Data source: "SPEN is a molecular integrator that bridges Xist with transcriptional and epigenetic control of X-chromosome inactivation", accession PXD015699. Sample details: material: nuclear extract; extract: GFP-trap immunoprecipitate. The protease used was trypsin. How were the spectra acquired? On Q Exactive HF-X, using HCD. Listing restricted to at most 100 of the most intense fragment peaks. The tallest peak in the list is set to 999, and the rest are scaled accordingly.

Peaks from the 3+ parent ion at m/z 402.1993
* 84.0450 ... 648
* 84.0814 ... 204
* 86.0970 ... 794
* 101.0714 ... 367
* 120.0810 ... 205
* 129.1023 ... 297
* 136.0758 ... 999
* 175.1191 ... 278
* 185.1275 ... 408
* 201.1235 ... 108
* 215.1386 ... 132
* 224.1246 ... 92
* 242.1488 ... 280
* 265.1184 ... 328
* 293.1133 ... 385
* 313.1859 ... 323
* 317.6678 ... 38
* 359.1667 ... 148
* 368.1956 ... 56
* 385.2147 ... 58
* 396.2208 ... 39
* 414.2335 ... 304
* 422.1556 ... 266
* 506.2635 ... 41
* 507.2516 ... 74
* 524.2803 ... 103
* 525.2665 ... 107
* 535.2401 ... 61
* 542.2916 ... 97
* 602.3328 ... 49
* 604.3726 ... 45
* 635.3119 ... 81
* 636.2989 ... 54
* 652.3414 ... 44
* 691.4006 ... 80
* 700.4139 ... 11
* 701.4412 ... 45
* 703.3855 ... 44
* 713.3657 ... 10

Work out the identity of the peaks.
[(185.1275, "y1 +R[+10.0083]"), (242.1488, "y2 +G"), (313.1859, "y3 +A"), (414.2335, "y4 +T"), (542.2916, "y5 +Q"), (293.1133, "b2 +YE"), (422.1556, "b3 +E"), (535.2401, "b4 +L"), (396.2208, "y4-H2O"), (524.2803, "y5-H2O"), (525.2665, "y5-NH3"), (652.3414, "y6-H2O"), (265.1184, "a2"), (84.0450, "immonium E-H2O"), (86.0970, "immonium L/I"), (101.0714, "immonium Q"), (136.0758, "immonium Y")]

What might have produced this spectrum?
YEELQQTAGR[+10.0083]
Posterior probability: 99%

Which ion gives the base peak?
Peak at m/z 136.0758, assigned immonium Y: the immonium ion of tyrosine.

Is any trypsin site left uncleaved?
There are none.

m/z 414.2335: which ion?
The m/z 414.2335 peak is y4, meaning the last 4 residues (TAGR), charge 1+.